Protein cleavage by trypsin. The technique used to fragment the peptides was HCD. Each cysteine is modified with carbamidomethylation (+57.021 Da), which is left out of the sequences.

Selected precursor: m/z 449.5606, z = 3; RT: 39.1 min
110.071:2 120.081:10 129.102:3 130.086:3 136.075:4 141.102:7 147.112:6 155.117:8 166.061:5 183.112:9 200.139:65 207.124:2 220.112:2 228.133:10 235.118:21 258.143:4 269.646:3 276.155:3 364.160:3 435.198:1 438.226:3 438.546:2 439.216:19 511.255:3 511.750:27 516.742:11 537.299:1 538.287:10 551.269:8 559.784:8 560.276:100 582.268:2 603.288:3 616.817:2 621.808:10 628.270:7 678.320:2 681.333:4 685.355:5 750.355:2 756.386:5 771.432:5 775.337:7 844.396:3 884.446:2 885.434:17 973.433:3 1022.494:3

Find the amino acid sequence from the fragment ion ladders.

The precursor, m/z 449.5606 with charge state 3+, has neutral mass 1345.660 Da.

y ladder from the C-terminus, baseline water + proton = 19.018:
y1 147.112: +128.094 = K
y2 276.155: +129.043 = perhaps E
y3 439.216: +163.061 = Y
y4 538.287: +99.071 = V
y5 685.355: +147.068 = F
y6 756.386: +71.031 = A
y7 885.434: +129.048 = E
y8 1022.494: +137.060 = H
Remainder from the last y ion to MH+: 324.17 = a gap, left open

These singly charged ions give only part of the sequence: [324.17 Da]HEAFVY[129.043 Da]K.

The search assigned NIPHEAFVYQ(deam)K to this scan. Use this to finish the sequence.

NIP accounts for the 324.17 gap (calc. 324.180).
Q(deam) accounts for the 129.043 gap (calc. 129.043).
Whole peptide: calculated 1345.667 Da, measured 1345.660.

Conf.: almost certain
Explained peaks:
- H immonium, 110.071
- F immonium, 120.081
- y_1-H2O, 129.102
- y_1-NH3, 130.086
- Y immonium, 136.075
- y_1, 147.112
- a_2, 200.139
- int. PH-CO, 207.124
- y_3++, 220.112
- b_2, 228.133
- int. PH, 235.118
- y_2-H2O, 258.143
- y_4++, 269.646
- y_2, 276.155
- int. PHE, 364.160
- int. PHEA, 435.198
- y_3, 439.216
- y_8++, 511.750
- y_4, 538.287
- y_9-H2O++, 551.269
- y_9++, 560.276
- int. PHEAF, 582.268
- y_10++, 616.817
- int. PHEAFV, 681.333
- y_5, 685.355
- y_6, 756.386
- y_7, 885.434
- y_8, 1022.494